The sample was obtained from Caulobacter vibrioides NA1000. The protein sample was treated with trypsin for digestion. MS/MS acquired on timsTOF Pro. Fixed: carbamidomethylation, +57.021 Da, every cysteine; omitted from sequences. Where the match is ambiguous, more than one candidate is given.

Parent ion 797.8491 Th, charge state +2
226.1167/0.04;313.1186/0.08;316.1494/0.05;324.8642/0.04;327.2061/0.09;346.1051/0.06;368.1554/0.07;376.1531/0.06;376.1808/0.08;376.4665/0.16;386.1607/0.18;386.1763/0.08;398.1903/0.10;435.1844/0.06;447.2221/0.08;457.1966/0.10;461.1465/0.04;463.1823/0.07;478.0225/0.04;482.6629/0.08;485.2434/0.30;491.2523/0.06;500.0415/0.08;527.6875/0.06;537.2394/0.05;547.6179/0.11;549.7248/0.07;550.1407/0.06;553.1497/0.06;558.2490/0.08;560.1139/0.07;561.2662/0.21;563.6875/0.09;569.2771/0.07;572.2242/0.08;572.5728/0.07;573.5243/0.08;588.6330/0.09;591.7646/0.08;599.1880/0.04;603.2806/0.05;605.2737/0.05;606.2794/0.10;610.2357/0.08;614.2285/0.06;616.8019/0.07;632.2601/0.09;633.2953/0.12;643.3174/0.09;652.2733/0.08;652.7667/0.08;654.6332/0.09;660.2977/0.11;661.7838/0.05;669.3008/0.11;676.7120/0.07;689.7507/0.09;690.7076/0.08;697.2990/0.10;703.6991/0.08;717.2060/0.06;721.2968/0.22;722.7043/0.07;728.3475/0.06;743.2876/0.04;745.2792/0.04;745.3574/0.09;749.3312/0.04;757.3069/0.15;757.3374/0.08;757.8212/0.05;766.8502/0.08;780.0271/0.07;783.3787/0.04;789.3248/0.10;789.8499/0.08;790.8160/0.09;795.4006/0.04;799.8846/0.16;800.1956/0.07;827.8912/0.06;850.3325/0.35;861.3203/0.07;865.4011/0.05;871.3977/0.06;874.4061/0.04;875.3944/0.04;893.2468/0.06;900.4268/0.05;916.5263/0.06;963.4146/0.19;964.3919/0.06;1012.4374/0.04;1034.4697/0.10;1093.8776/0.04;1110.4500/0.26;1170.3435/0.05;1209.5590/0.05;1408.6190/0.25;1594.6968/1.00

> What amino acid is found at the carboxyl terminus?
Residue: lysine (K).

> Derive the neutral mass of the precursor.
1593.684 Da = 2 × (m/z − 1.00728).

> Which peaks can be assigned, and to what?
y4 (376.18); y5 +A (447.22); y6 +N (561.27); y7 +C (721.30); y8 +E (850.33); y9 +L (963.41); y10 +M(ox) (1110.45); y11(2+) +V (605.27); y12(2+) +Q (669.30); y13 +A (1408.62); b4 (386.16); b5 +V (485.24); b6 +M(ox) (632.26); b7 +L (745.36); b8 +E (874.41); y12-18(2+) (660.30); b4-18 (368.16); parent-17(2+) (789.32); parent (1594.70); int(CNAD) (461.15)

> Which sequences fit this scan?
DAAQVM(ox)LECNADGGK
Confidence in the match: 0.99

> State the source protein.
Uncharacterized protein (CCNA_00438, A0A0H3C5W5), residues 43 to 57 (other genes whose proteins hold it: 1).